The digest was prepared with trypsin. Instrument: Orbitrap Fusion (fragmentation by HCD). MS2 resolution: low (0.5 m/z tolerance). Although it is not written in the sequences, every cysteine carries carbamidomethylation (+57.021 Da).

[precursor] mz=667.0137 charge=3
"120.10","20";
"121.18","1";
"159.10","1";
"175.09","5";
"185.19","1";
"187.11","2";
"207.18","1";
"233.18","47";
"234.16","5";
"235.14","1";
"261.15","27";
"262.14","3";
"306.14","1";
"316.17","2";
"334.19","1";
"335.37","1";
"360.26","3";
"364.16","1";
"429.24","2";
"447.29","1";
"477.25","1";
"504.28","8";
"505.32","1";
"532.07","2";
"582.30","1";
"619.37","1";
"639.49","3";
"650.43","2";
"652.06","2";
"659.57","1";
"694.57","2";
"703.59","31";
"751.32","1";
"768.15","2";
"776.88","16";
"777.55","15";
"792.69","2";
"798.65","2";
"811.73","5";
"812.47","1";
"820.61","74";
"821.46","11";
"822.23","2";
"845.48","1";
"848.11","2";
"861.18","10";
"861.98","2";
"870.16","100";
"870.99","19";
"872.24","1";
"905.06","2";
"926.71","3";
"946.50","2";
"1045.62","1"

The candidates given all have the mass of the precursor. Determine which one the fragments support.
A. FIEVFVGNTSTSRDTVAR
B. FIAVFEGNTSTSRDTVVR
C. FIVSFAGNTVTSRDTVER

FIVSFAGNTVTSRDTVER, listed as C. In terms of matched b and y ions, the counts are 7 for A, 5 for B and 17 for C.

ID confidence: high, 99%
Annotation:
y16 2+	870.16
y15 2+	820.61
a2	233.18
y13 2+	703.59
b2	261.15
immonium F	120.10
y14 2+	776.88
y16-H2O 2+	861.18
y4	504.28
y1	175.09
y17 2+	926.71
y11 2+	639.49
b3	360.26
y8-NH3	946.50
y9 2+	532.07
b4-H2O	429.24
y4 isotope	505.32